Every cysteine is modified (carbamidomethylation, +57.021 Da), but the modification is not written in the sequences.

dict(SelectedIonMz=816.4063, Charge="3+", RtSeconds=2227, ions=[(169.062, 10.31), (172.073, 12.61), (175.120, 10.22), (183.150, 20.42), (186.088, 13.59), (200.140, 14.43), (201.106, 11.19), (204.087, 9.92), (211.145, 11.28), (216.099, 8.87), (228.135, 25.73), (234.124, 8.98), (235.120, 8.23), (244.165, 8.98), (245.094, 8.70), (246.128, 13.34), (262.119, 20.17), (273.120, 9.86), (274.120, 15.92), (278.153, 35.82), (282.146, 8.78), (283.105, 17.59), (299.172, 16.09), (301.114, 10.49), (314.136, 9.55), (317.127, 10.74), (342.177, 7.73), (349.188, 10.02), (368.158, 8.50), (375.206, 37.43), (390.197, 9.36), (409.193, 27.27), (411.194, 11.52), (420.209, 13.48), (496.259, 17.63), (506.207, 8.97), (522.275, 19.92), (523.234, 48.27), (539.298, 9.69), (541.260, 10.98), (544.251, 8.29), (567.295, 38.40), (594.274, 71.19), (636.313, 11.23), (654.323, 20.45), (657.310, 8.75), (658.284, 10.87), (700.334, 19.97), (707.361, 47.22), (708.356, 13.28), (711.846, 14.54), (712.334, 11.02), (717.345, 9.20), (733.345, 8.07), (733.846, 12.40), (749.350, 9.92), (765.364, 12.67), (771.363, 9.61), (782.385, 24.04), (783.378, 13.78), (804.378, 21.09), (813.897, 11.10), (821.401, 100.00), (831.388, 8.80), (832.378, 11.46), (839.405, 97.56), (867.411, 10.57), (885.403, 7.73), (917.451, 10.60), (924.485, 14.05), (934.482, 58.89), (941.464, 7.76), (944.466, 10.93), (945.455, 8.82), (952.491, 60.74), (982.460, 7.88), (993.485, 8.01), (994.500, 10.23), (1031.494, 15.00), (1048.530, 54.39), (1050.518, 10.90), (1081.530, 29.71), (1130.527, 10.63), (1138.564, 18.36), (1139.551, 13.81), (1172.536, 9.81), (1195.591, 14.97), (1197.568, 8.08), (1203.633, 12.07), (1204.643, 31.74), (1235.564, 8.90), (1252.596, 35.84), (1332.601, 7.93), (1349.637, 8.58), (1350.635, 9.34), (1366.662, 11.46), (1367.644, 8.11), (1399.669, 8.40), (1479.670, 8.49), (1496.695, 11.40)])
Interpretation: KGYFASQGIEGNFNLNLANMMK - 90%
PTMs: none | Chemical formula: C108H167N29O32S2 | Monoisotopic mass: 2446.1773 Da | Backbone bonds with an ion: 18 of 21 | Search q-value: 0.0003 | Stretches of unproven order: K1-Y3, M21-K22
Marked peaks:
internal-GN	172.07
internal-QG	186.09
internal-NL-28	200.14
internal-SQ	216.10
internal-NL	228.14
y4(2+)	262.12
internal-SQG	273.12
y2	278.15
internal-EGN-18	283.11
internal-QGI	299.17
internal-EGN	301.11
internal-ANM	317.13
internal-NLN	342.18
b3	349.19
internal-GYF	368.16
y3	409.19
b8-18(2+)	411.19
b8(2+)	420.21
b4	496.26
y4-17	506.21
y4	523.23
a5	539.30
b10(2+)	541.26
b5	567.30
y5	594.27
b6-18	636.31
b6	654.32
b13(2+)	700.33
y6	707.36
b7-17	765.36
b7	782.39
y7-17	804.38
b15(2+)	813.90
y7	821.40
b8	839.41
y8-17	917.45
y8	934.48
b9	952.49
y9-17	1031.49
y9	1048.53
b10	1081.53
b11	1138.56
y10	1195.59
b12-17	1235.56
b12	1252.60
y12-17	1349.64
y12-17 iso1	1350.64
y12	1366.66
b13	1399.67
b14-17	1496.70

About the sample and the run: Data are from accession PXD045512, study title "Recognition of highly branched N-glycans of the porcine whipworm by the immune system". Taxonomy: Trichuris suis. Digestion protease: trypsin. Source instrument: Q Exactive.